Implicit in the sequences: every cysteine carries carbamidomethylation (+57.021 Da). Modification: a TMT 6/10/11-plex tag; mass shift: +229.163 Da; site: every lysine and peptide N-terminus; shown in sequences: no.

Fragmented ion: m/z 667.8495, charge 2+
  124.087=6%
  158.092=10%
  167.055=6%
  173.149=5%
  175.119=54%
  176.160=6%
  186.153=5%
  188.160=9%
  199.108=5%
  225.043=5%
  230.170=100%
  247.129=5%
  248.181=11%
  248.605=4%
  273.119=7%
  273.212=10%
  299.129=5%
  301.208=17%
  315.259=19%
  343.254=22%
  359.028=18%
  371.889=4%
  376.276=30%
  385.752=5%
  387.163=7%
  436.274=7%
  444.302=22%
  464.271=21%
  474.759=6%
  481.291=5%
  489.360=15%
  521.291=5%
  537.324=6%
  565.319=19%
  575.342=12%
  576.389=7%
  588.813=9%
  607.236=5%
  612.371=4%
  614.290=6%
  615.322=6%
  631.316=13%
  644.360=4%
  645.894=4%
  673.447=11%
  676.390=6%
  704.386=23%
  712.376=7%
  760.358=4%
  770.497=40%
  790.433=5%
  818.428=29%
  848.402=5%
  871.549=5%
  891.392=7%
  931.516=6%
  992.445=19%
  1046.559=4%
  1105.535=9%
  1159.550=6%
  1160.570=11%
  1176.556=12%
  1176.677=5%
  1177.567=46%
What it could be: {"LTMQ[Deamidated]NLNDR": "moderate", "ITMQ[Deamidated]NLNDR": "very low"}
The sequence fits with Ile and with Leu.
Fragment assignments for the leading candidate:
mz,ion
158.09,y1-NH3
175.12,y1
230.17,tag ion
273.12,y2-NH3
315.26,a1
343.25,b1
387.16,y3-NH3
444.30,b2
575.34,b3
614.29,y5-NH3
631.32,y5
676.39,a4
704.39,b4
760.36,y6
790.43,a5
818.43,b5
891.39,y7
931.52,b6
992.45,y8

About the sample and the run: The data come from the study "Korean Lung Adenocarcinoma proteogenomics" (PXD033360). The sample comes from Homo sapiens. Conditions of this sample: material: lung tissue; clinical group: never-smoker lung adenocarcinoma without EGFR or ALK alteration; extract: tryptic peptides, high-pH reversed-phase fraction, global proteome; fraction: 15. Protein cleavage by trypsin. Tandem mass spectra were obtained on Q Exactive by means of HCD fragmentation.